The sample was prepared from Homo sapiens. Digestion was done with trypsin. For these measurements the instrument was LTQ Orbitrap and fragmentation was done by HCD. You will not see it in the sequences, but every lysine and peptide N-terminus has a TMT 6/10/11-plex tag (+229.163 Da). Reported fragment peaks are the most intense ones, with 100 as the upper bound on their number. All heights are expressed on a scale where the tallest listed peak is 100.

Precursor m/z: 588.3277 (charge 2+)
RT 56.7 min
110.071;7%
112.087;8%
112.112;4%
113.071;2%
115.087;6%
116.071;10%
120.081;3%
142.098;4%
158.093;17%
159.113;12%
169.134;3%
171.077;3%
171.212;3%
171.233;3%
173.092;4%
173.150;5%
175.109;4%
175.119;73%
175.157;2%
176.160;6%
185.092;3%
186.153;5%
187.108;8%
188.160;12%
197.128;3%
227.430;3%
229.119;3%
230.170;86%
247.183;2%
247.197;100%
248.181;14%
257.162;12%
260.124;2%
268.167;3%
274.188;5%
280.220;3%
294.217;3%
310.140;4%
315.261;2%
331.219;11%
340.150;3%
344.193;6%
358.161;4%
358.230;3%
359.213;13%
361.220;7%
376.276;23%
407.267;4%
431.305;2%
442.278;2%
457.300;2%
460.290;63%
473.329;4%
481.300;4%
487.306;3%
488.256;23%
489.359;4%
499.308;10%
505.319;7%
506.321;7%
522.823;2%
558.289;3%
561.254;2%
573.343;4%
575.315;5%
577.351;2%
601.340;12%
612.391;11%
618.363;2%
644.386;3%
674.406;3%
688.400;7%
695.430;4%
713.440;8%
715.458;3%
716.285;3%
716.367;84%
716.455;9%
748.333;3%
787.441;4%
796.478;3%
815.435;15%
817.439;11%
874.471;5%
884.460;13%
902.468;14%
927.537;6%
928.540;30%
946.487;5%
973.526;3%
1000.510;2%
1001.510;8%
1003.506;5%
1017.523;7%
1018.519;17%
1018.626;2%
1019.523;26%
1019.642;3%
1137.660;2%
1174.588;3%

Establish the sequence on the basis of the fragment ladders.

The precursor ion (m/z 588.3277, charge 2+) has a neutral mass of 1174.641 Da.

y ions read from the C-terminal end; the starting point is water plus a proton (19.018):
y1 175.119: +156.101 = R
y2 274.188: +99.069 = V
y3 361.220: +87.032 = S
y4 460.290: +99.070 = V
y5 575.315: +115.025 = D
y6 688.400: +113.085 = L/I
y7 817.439: +129.039 = E
How far from the last y ion to MH+? 358.21 = E with the terminal +229.16

With a proton (1.007) as the starting point, the b ladder from the N-terminus reads:
b1 359.213: +358.206 = E with the terminal +229.16
b2 488.256: +129.043 = E
b3 601.340: +113.084 = L/I
b4 716.367: +115.027 = D
b5 815.435: +99.068 = V
b6 902.468: +87.033 = S
Whole peptide (MH+, less water) minus the last b ion: 255.17 = a gap consistent with R + V

The matched sequence, EELDVSVR, has a theoretical mass of 1174.640 Da. Note that the steps do not separate L from I.

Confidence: very strong
Identified fragments: 112.087 is immonium R-NH3; 158.093 is y1-NH3; 175.119 is y1; 230.170 is whole tag; 257.162 is y2-NH3; 274.188 is y2; 331.219 is a1; 340.150 is ELD-H2O internal; 344.193 is y3-NH3; 358.161 is ELD internal; 359.213 is b1; 361.220 is y3; 442.278 is y4-H2O; 460.290 is y4; 488.256 is b2; 558.289 is y5-NH3; 573.343 is a3; 575.315 is y5; 601.340 is b3; 688.400 is y6; 716.367 is b4; 787.441 is a5; 815.435 is b5; 817.439 is y7; 874.471 is a6; 884.460 is b6-H2O; 902.468 is b6